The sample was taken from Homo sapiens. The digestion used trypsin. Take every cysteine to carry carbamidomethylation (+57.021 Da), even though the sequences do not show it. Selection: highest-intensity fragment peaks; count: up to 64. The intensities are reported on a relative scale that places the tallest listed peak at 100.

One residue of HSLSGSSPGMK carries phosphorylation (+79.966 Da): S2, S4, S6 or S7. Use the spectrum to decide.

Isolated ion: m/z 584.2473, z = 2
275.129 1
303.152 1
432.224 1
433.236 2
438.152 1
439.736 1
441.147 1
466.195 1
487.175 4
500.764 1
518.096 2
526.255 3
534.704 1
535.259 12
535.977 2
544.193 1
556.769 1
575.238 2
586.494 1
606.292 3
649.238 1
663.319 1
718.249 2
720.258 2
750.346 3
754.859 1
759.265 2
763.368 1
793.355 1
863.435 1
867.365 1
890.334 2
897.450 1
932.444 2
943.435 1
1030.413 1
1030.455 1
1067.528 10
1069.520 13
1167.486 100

The site is S2: HS[Phospho]LSGSSPGMK. The site that agrees with y8 at 750.346 and y9 at 863.435 is S2 and not S4. The signal assigned to y6 at 606.292, y8 at 750.346 and y9 at 863.435 is compatible with S2 and not with S6. The signal assigned to y6 at 606.292, b6 at 649.238 and y8 at 750.346 is compatible with S2 and not with S7.

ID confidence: 99%
Fragment ions: y4 at 432.224 | b4-H2O at 487.175 | precursor-H3PO4²⁺ at 535.259 | b5-H2O at 544.193 | precursor-H2O²⁺ at 575.238 | y6 at 606.292 | b6 at 649.238 | y7 at 663.319 | b7-H2O at 718.249 | y8 at 750.346 | y9 at 863.435 | b9 at 890.334 | y10-H3PO4 at 932.444 | y10 at 1030.413 | precursor at 1167.486